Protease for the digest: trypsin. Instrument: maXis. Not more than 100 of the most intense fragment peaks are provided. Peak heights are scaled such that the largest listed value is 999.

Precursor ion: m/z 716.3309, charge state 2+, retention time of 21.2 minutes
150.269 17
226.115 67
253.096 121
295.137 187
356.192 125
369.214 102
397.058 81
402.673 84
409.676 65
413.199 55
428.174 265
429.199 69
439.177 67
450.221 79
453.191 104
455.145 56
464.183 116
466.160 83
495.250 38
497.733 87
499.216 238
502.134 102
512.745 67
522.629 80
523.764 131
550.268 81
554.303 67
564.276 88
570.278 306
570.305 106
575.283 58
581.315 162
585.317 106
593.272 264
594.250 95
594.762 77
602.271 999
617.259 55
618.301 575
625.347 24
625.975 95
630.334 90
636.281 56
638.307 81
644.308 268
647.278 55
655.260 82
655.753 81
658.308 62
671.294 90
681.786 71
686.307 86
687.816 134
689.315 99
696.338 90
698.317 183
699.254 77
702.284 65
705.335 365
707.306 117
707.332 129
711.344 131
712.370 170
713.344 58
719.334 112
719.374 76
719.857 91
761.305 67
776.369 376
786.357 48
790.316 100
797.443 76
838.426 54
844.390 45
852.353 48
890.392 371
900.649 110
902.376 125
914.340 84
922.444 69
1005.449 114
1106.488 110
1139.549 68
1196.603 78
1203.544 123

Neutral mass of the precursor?
1430.647 Da, which is the difference m/z − 1.00728 multiplied by 2.

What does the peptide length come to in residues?
The peptide has 13 residues.

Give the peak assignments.
618.301 y5
705.335 y6 +S
776.369 y7 +A
1005.449 y9 +ND
1106.488 y10 +T
1203.544 y11 +P
602.271 y11++
554.303 y5-CH4SO
712.370 y7-CH4SO
1139.549 y11-CH4SO
570.278 y11-CH4SO++
593.272 y11-H2O++
707.332 precursor-H2O++
428.174 int(PTND)
499.216 int(PTNDA)

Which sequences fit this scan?
EVPTNDASPAM[+15.9949]QR
Estimated confidence: 99%

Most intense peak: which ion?
For m/z 602.271, the assignment is y11++: the last 11 residues (PTNDASPAMQR), charge 2+.

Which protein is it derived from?
Nodulin-like protein (At2g34350, O80784), residues 1676 to 1688 (not unique: other genes encoding it, 3).

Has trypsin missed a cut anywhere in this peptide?
None.

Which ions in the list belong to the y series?
y5, y6, y7, y9, y10 and y11.